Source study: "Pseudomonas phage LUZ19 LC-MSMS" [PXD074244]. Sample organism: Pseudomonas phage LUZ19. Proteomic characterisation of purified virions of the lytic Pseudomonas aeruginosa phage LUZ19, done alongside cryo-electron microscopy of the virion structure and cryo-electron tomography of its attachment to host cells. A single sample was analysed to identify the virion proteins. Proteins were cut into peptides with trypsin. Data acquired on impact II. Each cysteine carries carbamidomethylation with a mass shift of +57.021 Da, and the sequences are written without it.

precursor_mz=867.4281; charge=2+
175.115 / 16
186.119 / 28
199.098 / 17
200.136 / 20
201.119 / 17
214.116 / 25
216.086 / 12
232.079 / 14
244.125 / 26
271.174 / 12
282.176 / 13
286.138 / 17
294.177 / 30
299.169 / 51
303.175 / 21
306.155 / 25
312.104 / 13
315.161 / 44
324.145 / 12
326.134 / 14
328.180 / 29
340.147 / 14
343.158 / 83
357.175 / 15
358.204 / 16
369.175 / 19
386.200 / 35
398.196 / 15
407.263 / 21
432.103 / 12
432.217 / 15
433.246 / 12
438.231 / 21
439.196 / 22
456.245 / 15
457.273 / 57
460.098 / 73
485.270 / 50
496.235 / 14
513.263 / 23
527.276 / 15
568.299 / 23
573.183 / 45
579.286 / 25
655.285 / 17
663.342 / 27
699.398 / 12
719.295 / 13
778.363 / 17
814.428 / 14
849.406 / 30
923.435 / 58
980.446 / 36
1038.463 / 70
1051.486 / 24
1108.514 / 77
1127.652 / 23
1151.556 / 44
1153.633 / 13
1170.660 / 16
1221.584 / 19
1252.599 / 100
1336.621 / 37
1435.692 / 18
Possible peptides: {"VAQVDLGAMADATGTGTR": "99%"}
Modifications: none
Error: +0.1 ppm
Share of listed intensity explained: 27%
Bond coverage: 9 of 17
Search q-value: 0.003
From protein: Uncharacterized protein gp29 (gp29, A9J7B2)
Taxon: Pseudomonas phage
Observed mass: 1732.842 Da
Specificity: one end was not made by the enzyme
Residues whose order the peaks leave open: V1-Q3, A12-R18
Marked peaks: a3 (271.174); DLG internal (286.138); b3 (299.169); DLGA internal (357.175); QVDL internal (456.245); a5 (485.270); b5-NH3 (496.235); b5 (513.263); y7 (663.342); y8 (778.363); y9 (849.406); y10 (980.446); y11 (1051.486); y12 (1108.514); y13 (1221.584); y14 (1336.621); y15 (1435.692)